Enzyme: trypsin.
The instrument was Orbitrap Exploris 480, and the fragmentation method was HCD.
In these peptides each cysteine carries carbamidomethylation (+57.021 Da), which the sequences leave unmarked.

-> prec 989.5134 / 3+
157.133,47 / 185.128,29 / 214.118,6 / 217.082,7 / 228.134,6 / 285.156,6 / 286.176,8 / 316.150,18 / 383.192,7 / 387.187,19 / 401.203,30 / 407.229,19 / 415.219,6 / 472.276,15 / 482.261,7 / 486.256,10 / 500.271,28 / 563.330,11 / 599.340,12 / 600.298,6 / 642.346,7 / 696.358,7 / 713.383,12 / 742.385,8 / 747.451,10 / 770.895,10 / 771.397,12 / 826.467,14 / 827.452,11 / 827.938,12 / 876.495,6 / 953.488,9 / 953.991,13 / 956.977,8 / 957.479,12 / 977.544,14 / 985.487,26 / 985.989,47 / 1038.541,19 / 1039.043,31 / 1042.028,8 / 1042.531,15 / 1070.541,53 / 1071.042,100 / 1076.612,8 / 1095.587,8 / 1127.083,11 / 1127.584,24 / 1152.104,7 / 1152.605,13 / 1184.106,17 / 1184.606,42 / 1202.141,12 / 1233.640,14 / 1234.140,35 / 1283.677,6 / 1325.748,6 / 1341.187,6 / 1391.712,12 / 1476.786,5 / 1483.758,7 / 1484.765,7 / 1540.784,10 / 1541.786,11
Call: AITDVVNIGIGGSDLGPYM(+15.99)VTEALRPYK picked at isotope +1
Conf.: fairly high
Runners-up: none in contention
Elemental formula: C132H213N33O42S
Monoisotopic mass: 2964.5267 Da
Intensity explained: 89%
Neutral mass: 2965.518 Da (M+1 peak)
Interpreted peaks: a(2) = 157.133 | b(2) = 185.128 | internal-VN = 214.118 | internal-TD = 217.082 | internal-NI = 228.134 | internal-NIG = 285.156 | b(3) = 286.176 | internal-TDV = 316.150 | b(4)-18 = 383.192 | b(4) = 401.203 | y(3) = 407.229 | internal-TDVV = 415.219 | a(5) = 472.276 | b(5)-18 = 482.261 | b(5) = 500.271 | y(4) = 563.330 | b(6) = 599.340 | b(7)-17 = 696.358 | b(7) = 713.383 | y(12)(2+) = 742.385 | y(6) = 747.451 | y(13)(2+) = 770.895 | y(13)(2+)+i = 771.397 | b(8) = 826.467 | y(7) = 876.495 | y(18)-64(2+) = 953.488 | y(18)-64(2+)+i = 953.991 | y(17)(2+) = 956.977 | y(17)(2+)+i = 957.479 | y(8) = 977.544 | y(18)(2+) = 985.487 | y(18)(2+)+i = 985.989 | y(20)-64(2+) = 1038.541 | y(20)-64(2+)+i = 1039.043 | y(19)(2+) = 1042.028 | y(19)(2+)+i = 1042.531 | y(20)(2+) = 1070.541 | y(20)(2+)+i = 1071.042 | y(9) = 1076.612 | y(21)(2+) = 1127.083 | y(21)(2+)+i = 1127.584 | y(22)-64(2+) = 1152.104 | y(22)-64(2+)+i = 1152.605 | y(22)(2+) = 1184.106 | y(22)(2+)+i = 1184.606 | y(23)(2+) = 1233.640 | y(23)(2+)+i = 1234.140 | y(13)-64 = 1476.786 | y(12) = 1483.758 | y(12)+i = 1484.765 | y(13) = 1540.784 | y(13)+i = 1541.786